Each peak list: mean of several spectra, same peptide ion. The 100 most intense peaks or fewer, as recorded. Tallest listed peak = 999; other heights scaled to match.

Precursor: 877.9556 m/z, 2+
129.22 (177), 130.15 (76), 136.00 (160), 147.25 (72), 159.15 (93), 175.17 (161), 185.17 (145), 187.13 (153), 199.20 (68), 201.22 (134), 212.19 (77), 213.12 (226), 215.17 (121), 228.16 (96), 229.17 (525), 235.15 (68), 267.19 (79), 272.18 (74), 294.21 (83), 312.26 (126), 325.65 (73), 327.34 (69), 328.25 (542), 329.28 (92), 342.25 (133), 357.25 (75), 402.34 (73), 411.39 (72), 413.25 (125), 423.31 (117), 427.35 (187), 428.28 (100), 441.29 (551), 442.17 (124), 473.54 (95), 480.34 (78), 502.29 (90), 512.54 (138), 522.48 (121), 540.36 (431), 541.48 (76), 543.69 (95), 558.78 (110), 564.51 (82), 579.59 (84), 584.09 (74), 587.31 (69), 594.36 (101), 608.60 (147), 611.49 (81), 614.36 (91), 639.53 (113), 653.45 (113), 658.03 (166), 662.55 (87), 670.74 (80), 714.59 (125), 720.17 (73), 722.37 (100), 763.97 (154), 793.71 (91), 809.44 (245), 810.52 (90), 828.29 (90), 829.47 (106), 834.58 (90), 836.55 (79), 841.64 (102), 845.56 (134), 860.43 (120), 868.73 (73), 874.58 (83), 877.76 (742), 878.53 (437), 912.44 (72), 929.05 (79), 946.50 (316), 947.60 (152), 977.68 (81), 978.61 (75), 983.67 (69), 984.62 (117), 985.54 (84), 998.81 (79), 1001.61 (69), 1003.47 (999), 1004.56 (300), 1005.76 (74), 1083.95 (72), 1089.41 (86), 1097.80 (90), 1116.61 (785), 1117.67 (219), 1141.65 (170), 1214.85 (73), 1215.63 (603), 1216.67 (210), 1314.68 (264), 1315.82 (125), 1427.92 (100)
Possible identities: {"VEVLVVIGHSC(cam)C(cam)GGIR": "99%"}
Modifications: carbamidomethylation on C11 and carbamidomethylation on C12
Chemical formula: C74H127N23O22S2
Calculated monoisotopic mass: 1753.8967 Da
Backbone bonds with an ion: 11 of 15
Residues whose order the peaks leave open: V1-E2, G13-I15
Assignments: 175.17 is y1, 201.22 is a2, 229.17 is b2, 327.34 is y3-H2O, 328.25 is b3, 402.34 is y4, 413.25 is a4, 423.31 is b4-H2O, 441.29 is b4, 442.17 is b4 13C, 502.29 is y9++, 540.36 is b5, 541.48 is b5 13C, 558.78 is y10++, 608.60 is y11++, 611.49 is a6, 639.53 is b6, 658.03 is y12++, 714.59 is y13++, 722.37 is y6, 763.97 is y14++, 809.44 is y7, 810.52 is y7 13C, 946.50 is y8, 947.60 is y8 13C, 1003.47 is y9, 1004.56 is y9 13C, 1116.61 is y10, 1117.67 is y10 13C, 1215.63 is y11, 1216.67 is y11 13C, 1314.68 is y12, 1315.82 is y12 13C, 1427.92 is y13

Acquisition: The analysed material came from Zea mays. Fragment ions were generated by HCD. Low-resolution MS/MS; allow 0.5 m/z on fragment masses.